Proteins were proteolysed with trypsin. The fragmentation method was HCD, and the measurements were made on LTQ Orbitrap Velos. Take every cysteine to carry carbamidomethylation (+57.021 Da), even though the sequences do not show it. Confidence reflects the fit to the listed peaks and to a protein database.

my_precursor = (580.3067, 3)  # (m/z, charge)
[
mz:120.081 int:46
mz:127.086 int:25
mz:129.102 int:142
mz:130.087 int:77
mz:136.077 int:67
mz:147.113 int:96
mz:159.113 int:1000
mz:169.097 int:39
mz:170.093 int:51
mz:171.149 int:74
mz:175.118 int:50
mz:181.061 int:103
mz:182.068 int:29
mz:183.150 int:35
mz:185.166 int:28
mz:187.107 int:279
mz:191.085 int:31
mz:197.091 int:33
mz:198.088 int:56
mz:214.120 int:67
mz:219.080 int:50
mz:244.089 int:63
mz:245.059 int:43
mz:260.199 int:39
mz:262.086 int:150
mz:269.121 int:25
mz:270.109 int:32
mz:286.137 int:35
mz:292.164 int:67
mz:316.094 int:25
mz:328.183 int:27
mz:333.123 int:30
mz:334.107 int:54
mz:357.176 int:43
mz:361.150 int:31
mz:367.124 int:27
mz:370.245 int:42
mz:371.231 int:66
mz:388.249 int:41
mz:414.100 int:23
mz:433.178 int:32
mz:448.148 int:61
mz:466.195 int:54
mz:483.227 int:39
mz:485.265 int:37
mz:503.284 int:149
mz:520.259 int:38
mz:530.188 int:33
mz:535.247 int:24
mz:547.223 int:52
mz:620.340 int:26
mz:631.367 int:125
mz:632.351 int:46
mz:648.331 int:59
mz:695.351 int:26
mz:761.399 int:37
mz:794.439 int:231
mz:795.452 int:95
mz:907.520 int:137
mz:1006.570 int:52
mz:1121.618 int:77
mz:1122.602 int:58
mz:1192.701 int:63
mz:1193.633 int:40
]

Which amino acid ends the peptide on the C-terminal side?
Lysine (K)

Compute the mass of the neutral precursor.
That works out to 1737.898 Da: (m/z − 1.00728) × 3.

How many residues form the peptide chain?
The peptide has 15 residues.

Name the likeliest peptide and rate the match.
SVVNM[+15.9949]ADVIYKDQLK (prob. 99%)

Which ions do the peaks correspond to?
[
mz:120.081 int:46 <unassigned>
mz:127.086 int:25 <unassigned>
mz:129.102 int:142 <y1-18>
mz:130.087 int:77 <y1-17>
mz:136.077 int:67 <imm Y>
mz:147.113 int:96 <y1>
mz:159.113 int:1000 <a2>
mz:169.097 int:39 <b2-18>
mz:170.093 int:51 <unassigned>
mz:171.149 int:74 <unassigned>
mz:175.118 int:50 <unassigned>
mz:181.061 int:103 <unassigned>
mz:182.068 int:29 <unassigned>
mz:183.150 int:35 <unassigned>
mz:185.166 int:28 <unassigned>
mz:187.107 int:279 <b2>
mz:191.085 int:31 <int M[+15.9949]A-28>
mz:197.091 int:33 <unassigned>
mz:198.088 int:56 <unassigned>
mz:214.120 int:67 <unassigned>
mz:219.080 int:50 <int M[+15.9949]A>
mz:244.089 int:63 <unassigned>
mz:245.059 int:43 <unassigned>
mz:260.199 int:39 <y2>
mz:262.086 int:150 <int NM[+15.9949]>
mz:269.121 int:25 <unassigned>
mz:270.109 int:32 <unassigned>
mz:286.137 int:35 <int ADV>
mz:292.164 int:67 <int YK>
mz:316.094 int:25 <unassigned>
mz:328.183 int:27 <unassigned>
mz:333.123 int:30 <int NM[+15.9949]A>
mz:334.107 int:54 <int M[+15.9949]AD>
mz:357.176 int:43 <int DQL>
mz:361.150 int:31 <unassigned>
mz:367.124 int:27 <unassigned>
mz:370.245 int:42 <y3-18>
mz:371.231 int:66 <y3-17>
mz:388.249 int:41 <y3>
mz:414.100 int:23 <unassigned>
mz:433.178 int:32 <unassigned>
mz:448.148 int:61 <int NM[+15.9949]AD>
mz:466.195 int:54 <unassigned>
mz:483.227 int:39 <unassigned>
mz:485.265 int:37 <y4-18>
mz:503.284 int:149 <y4>
mz:520.259 int:38 <unassigned>
mz:530.188 int:33 <unassigned>
mz:535.247 int:24 <int YKDQ>
mz:547.223 int:52 <unassigned>
mz:620.340 int:26 <unassigned>
mz:631.367 int:125 <y5>
mz:632.351 int:46 <unassigned>
mz:648.331 int:59 <unassigned>
mz:695.351 int:26 <unassigned>
mz:761.399 int:37 <unassigned>
mz:794.439 int:231 <y6>
mz:795.452 int:95 <unassigned>
mz:907.520 int:137 <y7>
mz:1006.570 int:52 <unassigned>
mz:1121.618 int:77 <y9>
mz:1122.602 int:58 <unassigned>
mz:1192.701 int:63 <unassigned>
mz:1193.633 int:40 <unassigned>
]

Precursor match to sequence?
Theory gives m/z 580.3063; the error is then +0.7 ppm.

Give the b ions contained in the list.
b2.